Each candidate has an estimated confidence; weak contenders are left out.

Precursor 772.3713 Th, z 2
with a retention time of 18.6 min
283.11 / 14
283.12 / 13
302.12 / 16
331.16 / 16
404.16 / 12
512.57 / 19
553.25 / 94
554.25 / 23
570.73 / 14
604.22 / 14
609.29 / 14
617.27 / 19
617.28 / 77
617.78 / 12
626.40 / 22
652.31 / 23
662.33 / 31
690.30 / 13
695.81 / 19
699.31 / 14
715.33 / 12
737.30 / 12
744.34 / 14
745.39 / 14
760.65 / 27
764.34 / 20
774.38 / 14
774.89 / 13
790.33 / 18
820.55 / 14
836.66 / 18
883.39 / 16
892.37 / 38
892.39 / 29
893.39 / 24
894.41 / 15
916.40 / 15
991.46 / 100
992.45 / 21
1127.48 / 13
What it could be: {"FYK(gg)VDDSGEITR": "90%"}
Modified residues: a diglycine remnant of ubiquitin on K3
Molecular formula: C67H102N18O24
Monoisotopic mass: 1542.7314 Da
Precursor error: -2.2 ppm
Bond coverage: 4 of 11
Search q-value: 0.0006
Source protein: Ubiquitin-ribosomal protein eL40 fusion protein (A0A7L5NVQ0)
Location: 106-117
Measured neutral mass: 1542.728 Da
Order not fixed by the main ion series: F1-Y2, S7-R12
Fragment matches: 283.11 a2, 553.25 b3, 554.25 b3 isotope, 617.28 y10(2+), 652.31 b4, 662.33 y6, 892.37 y8, 991.46 y9, 992.45 y9 isotope, 1127.48 a9

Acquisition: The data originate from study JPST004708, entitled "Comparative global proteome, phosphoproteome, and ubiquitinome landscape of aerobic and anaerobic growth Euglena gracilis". Sample source (organism): Euglena gracilis. Conditions of this sample: strain: NIES-48; material: cells; treatment: aerobic; medium: nitrogen-free modified Cramer-Myers medium pH 3.5; extract: K-epsilon-GG ubiquitin remnant peptide enrichment; method: timsTOF HT, 60 min gradient, DDA. Enzymatic digestion was performed using trypsin. Fragment masses are of low resolution, good to about 0.5 m/z.